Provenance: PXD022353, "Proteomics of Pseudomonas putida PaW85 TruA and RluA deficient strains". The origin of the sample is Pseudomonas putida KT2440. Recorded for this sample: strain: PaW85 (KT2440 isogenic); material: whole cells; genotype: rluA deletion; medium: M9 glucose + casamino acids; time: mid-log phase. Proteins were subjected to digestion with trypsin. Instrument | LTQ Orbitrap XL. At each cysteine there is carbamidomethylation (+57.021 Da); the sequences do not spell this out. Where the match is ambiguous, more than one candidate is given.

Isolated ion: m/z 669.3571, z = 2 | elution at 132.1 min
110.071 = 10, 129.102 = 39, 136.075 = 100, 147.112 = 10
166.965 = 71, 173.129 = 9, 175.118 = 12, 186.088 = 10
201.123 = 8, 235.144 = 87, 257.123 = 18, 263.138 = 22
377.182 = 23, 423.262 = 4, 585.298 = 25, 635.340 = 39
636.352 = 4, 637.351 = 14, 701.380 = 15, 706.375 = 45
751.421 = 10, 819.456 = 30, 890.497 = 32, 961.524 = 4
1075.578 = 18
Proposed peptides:
1. YVNAAIAPDYLK - 99%
Modified residues: none
Chemical formula: C63H96N14O18
Error: -2.3 ppm
Explained intensity: 73%
Cleavages seen: 8 of 11
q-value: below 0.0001
Measured neutral mass: 1336.700 Da
Stretches of unproven order: Y1-V2, P8-D9, Y10-L11
Fragment ions:
110.071 = 10 = n/a, 129.102 = 39 = y1-18, 136.075 = 100 = imm(Y), 147.112 = 10 = y1
166.965 = 71 = n/a, 173.129 = 9 = n/a, 175.118 = 12 = n/a, 186.088 = 10 = int. NA
201.123 = 8 = n/a, 235.144 = 87 = a2, 257.123 = 18 = int. NAA, 263.138 = 22 = b2
377.182 = 23 = b3, 423.262 = 4 = y3, 585.298 = 25 = n/a, 635.340 = 39 = y5
636.352 = 4 = n/a, 637.351 = 14 = n/a, 701.380 = 15 = n/a, 706.375 = 45 = y6
751.421 = 10 = n/a, 819.456 = 30 = y7, 890.497 = 32 = y8, 961.524 = 4 = y9
1075.578 = 18 = y10